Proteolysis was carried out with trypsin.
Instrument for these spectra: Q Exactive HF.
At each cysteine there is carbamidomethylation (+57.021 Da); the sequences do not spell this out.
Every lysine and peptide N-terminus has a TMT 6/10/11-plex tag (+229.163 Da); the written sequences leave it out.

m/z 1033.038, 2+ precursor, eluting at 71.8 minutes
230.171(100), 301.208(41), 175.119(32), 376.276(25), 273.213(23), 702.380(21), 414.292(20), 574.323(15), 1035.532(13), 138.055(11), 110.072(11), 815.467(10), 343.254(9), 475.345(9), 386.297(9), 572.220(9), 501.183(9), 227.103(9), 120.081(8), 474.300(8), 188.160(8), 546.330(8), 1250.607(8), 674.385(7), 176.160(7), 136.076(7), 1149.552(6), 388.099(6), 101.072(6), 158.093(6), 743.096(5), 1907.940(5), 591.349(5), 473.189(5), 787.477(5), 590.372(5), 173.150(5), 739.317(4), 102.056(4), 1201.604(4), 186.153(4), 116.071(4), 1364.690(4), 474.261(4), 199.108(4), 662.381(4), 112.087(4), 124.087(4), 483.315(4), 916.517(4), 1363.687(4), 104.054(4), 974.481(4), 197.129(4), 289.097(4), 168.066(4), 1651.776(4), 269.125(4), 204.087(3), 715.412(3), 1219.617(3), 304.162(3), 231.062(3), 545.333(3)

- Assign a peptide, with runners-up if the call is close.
  - ALCQITDSTMLQAVER (near certain, 99%)

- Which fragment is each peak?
  101.072,imm Q
102.056,imm E
104.054,imm M
112.087,imm R-NH3
158.093,y1-NH3
175.119,y1
230.171,cleaved tag
273.213,a1
301.208,b1
304.162,y2
386.297,a2
414.292,b2
546.330,a3
574.323,b3
674.385,a4
702.380,b4
715.412,y6
815.467,b5
916.517,b6
1149.552,y10
1201.604,b9-H2O
1219.617,b9
1250.607,y11
1363.687,y12
1364.690,y12 13C
1651.776,y14

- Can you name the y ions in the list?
  y1, y2, y6, y10, y11, y12 and y14.

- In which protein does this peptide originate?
  Coatomer subunit gamma-1 (Copg1, Q9QZE5), residues 127 to 142.